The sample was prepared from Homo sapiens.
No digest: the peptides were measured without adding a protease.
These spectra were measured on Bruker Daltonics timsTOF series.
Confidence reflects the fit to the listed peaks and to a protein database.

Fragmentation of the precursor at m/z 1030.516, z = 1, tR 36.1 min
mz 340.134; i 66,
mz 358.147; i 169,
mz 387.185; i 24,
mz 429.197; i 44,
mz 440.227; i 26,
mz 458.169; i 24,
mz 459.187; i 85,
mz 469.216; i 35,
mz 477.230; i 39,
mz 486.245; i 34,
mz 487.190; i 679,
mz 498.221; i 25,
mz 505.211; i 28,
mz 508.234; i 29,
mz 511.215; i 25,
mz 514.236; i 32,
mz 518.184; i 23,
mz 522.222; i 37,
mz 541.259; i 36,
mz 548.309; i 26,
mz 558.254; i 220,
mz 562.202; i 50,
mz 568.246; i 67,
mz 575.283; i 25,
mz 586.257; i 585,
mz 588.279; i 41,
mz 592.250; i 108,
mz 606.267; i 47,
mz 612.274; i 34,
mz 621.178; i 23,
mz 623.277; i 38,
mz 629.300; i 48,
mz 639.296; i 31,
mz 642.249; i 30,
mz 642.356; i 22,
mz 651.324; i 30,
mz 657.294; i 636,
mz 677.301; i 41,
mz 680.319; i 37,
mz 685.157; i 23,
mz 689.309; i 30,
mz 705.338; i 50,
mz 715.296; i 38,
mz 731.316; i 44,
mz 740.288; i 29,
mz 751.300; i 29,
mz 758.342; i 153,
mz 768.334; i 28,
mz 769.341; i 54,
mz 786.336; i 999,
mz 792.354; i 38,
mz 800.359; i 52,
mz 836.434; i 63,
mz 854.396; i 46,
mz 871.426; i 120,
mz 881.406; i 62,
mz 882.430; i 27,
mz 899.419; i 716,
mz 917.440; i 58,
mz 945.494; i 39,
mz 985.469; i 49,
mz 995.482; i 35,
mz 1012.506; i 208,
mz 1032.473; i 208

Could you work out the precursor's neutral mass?
Subtract 1.00728 from the m/z and multiply the result by 1: 1029.509 Da.

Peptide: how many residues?
It contains 9 residues.

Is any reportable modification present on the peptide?
The answer is no.

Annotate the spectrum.
358.147 b3, 429.197 int EVAE, 487.190 b4, 568.246 b5-H2O, 586.257 b5, 629.300 a6, 657.294 b6, 758.342 a7, 786.336 b7, 836.434 y7, 871.426 a8, 881.406 b8-H2O, 899.419 b8, 1012.506 precursor-H2O

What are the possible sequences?
GHYEVAELL
Conf.: 99%

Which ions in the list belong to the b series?
b3, b4, b5, b6, b7 and b8.

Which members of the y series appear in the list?
y7.